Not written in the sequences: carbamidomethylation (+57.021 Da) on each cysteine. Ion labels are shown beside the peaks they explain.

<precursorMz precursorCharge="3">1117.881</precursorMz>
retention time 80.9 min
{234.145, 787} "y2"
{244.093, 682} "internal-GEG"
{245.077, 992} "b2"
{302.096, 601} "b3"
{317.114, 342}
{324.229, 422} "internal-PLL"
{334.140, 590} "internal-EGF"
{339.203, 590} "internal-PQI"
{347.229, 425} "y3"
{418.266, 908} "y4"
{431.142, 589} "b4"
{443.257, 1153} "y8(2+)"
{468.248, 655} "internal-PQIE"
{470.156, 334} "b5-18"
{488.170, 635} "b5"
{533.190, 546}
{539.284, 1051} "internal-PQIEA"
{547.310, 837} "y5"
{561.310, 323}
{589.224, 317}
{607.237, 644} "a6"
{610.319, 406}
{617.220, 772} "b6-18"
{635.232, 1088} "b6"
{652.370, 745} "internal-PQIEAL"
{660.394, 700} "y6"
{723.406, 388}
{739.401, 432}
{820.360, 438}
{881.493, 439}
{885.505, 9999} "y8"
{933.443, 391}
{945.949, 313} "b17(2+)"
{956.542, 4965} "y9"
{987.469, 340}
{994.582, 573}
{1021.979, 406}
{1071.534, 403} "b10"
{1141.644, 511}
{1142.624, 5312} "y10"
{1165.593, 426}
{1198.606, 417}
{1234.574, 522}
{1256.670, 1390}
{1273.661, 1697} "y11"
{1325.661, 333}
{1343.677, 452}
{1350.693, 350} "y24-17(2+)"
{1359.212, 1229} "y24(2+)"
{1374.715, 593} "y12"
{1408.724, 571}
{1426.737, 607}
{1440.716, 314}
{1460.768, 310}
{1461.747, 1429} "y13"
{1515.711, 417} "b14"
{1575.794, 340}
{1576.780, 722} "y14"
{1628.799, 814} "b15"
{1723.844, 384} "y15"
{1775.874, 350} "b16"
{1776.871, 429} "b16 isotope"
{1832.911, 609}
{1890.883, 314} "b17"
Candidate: DEGEGFPLLLGHSYLFDSTMWAPQIEALSK (prob. 0.99)
PTMs: none
Molecular formula: C154H227N35O47S
Intensity explained: 79%
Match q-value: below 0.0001
From protein: Alpha/beta fold hydrolase (GPY51_15390, A0A6L9JR79)
Observed mass: 3350.621 Da

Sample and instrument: Organism of origin: Photorhabdus laumondii. Protease used: trypsin. The instrument in this experiment was Q Exactive.